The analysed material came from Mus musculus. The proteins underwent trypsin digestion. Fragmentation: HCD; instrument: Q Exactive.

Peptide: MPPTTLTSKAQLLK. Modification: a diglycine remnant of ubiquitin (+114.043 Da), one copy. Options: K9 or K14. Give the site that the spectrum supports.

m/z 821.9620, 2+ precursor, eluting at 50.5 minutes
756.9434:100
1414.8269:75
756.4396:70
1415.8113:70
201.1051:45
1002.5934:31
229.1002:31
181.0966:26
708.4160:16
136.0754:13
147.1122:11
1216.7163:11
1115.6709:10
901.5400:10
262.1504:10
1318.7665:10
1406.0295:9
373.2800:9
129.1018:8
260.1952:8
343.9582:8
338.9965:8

K9 fits y1 at 147.1122, y2 at 260.1952 and y3 at 373.2800; the alternative, K14, fails to. So it is K9: MPPTTLTSK[GG]AQLLK.

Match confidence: near certain
Fragment ions: 147.1122 is y1, 260.1952 is y2, 373.2800 is y3, 901.5400 is y7, 1002.5934 is y8, 1115.6709 is y9, 1216.7163 is y10, 1414.8269 is y12, 756.4396 is y13^2+, 229.1002 is b2, 129.1018 is y1-H2O, 201.1051 is a2, 756.9434 is y13^2+ M+1